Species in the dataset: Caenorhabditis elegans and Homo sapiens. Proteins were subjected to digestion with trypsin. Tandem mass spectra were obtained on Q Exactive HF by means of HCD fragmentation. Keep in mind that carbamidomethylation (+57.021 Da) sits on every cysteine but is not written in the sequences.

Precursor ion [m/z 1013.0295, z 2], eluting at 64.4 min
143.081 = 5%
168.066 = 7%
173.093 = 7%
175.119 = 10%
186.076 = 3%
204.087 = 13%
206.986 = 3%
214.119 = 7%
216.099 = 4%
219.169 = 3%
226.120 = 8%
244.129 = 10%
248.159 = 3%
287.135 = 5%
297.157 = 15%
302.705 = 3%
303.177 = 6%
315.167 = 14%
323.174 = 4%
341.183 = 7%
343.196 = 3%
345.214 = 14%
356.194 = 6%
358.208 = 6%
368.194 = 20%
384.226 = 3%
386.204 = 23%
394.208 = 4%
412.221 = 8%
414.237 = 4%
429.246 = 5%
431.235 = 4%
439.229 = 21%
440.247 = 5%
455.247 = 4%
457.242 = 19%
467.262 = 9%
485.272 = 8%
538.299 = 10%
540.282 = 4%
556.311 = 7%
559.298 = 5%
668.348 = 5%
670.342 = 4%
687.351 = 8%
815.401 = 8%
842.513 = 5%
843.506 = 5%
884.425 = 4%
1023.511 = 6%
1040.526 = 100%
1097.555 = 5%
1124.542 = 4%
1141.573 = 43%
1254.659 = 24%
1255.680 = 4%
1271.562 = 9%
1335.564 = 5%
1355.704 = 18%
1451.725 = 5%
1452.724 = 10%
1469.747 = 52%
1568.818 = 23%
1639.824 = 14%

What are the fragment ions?
175.119 = y1 +R, 303.177 = y2 +Q, 431.235 = y3 +Q, 559.298 = y4 +Q, 687.351 = y5 +Q, 1040.526 = y8 +PQQ, 1141.573 = y9 +T, 1254.659 = y10 +L, 1355.704 = y11 +T, 1469.747 = y12 +N, 1568.818 = y13 +V, 143.081 = b2 +AA, 214.119 = b3 +A, 315.167 = b4 +T, 386.204 = b5 +A, 457.242 = b6 +A, 556.311 = b7 +V, 1124.542 = y9-NH3, 1451.725 = y12-H2O, 1452.724 = y12-NH3, 297.157 = b4-H2O, 368.194 = b5-H2O, 439.229 = b6-H2O, 538.299 = b7-H2O, 358.208 = a5, 429.246 = a6, 173.093 = AT internal, 216.099 = NT internal, 226.120 = PQ internal, 244.129 = AAT internal, 343.196 = TAAV internal, 356.194 = AAVN internal

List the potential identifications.
- AAATAAVNTLTPQQQQQQR | near certain, 99%

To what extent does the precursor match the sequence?
The mass error is +2.2 ppm, as the calculated m/z is 1013.0272.

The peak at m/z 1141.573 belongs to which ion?
The ion at m/z 1141.573 is y9, corresponding to the last 9 residues (TPQQQQQQR), charge 1+.

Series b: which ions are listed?
b2, b3, b4, b5, b6 and b7.

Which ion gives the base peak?
Identity of m/z 1040.526: y8 - the last 8 residues (PQQQQQQR), charge 1+.